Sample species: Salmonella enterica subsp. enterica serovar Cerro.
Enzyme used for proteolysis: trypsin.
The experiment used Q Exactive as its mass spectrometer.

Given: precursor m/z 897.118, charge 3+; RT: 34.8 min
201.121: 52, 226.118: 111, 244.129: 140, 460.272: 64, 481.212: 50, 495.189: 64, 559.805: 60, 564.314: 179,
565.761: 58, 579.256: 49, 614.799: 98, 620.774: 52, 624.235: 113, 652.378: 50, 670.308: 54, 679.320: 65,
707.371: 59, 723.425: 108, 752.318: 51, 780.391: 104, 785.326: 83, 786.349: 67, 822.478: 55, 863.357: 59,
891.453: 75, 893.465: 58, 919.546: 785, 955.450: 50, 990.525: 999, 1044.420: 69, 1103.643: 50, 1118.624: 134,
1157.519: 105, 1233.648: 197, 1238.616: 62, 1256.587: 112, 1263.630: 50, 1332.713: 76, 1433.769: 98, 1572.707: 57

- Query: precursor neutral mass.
  The value is 2688.332 Da, the product of (m/z − 1.00728) and 3.

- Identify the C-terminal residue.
  That is arginine (R).

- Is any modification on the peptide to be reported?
  Modifications to report: none.

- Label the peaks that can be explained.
  564.314 -> y4; 780.391 -> y6; 893.465 -> y7; 990.525 -> y8; 1118.624 -> y9; 559.805 -> y9++; 1233.648 -> y10; 1332.713 -> y11; 1433.769 -> y12; 495.189 -> b5; 624.235 -> b6; 752.318 -> b7; 1044.420 -> b9; 1157.519 -> b10; 579.256 -> b10++; 1256.587 -> b11; 679.320 -> b12++; 863.357 -> b8-H2O; 670.308 -> b12-H2O++; 891.453 -> prec-NH3+++; 201.121 -> int VT; 244.129 -> int DK

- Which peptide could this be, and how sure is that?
  AGNDHEKEYLVTVDKPITDEFIR
P(correct): 99%

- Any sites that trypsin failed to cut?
  1, on the C-terminal side of K7.